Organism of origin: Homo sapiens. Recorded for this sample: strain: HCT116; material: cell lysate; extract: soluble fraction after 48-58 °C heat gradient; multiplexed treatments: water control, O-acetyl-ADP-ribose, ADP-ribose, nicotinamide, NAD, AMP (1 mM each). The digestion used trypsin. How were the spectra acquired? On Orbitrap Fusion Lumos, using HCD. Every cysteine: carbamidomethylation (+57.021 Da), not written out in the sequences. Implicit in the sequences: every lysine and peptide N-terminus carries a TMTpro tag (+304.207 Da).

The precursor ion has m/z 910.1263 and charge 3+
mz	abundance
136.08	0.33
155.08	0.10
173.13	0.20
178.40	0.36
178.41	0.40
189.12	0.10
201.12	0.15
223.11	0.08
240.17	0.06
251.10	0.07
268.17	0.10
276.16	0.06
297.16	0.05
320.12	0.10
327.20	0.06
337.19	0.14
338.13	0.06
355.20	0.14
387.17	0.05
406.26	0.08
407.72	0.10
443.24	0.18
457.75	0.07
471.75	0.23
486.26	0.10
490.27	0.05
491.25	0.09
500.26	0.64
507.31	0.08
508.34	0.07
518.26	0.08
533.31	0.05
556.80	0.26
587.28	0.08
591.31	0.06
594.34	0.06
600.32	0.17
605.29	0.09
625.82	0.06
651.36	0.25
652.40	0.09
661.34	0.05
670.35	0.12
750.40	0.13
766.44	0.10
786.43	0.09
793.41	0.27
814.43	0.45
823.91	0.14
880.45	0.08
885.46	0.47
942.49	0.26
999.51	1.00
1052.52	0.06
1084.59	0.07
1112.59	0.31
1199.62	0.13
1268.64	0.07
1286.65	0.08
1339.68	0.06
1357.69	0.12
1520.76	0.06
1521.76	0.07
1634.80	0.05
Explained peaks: 189.12: y2, 276.16: y3, 793.41: y8, 880.45: y9, 406.26: b1, 507.31: b2, 594.34: b3, 651.36: b4, 814.43: b5, 885.46: b6, 942.49: b7, 999.51: b8, 1112.59: b9, 1199.62: b10, 1286.65: b11, 1357.69: b12, 1520.76: b13, 1634.80: b15, 1268.64: b11-H2O, 1339.68: b12-H2O, 786.43: a5, 1084.59: a9, 155.08: int(PG), 173.13: int(LS-CO), 201.12: int(LS), 223.11: int(SY-CO), 251.10: int(SY), 268.17: int(PGL), 320.12: int(SYS-H2O), 338.13: int(SYS), 355.20: int(SPGL), 518.26: int(PGLSY), 605.29: int(PGLSYS), 136.08: immonium Y, 1521.76: b13 isotope
Interpretation: TTSGYAGGLSSAYGGLTSPGLSYSLG
Estimated confidence: 0.99
Formula: C114[13C]7H187N27[15N]2O42; Precursor error: +0.2 ppm; Source protein: Keratin, type II cytoskeletal 8 (KRT8, P05787); Cleavage: one end was not made by the enzyme; Residues the ladder does not order: L16-T17, P19-Y23, L25-G26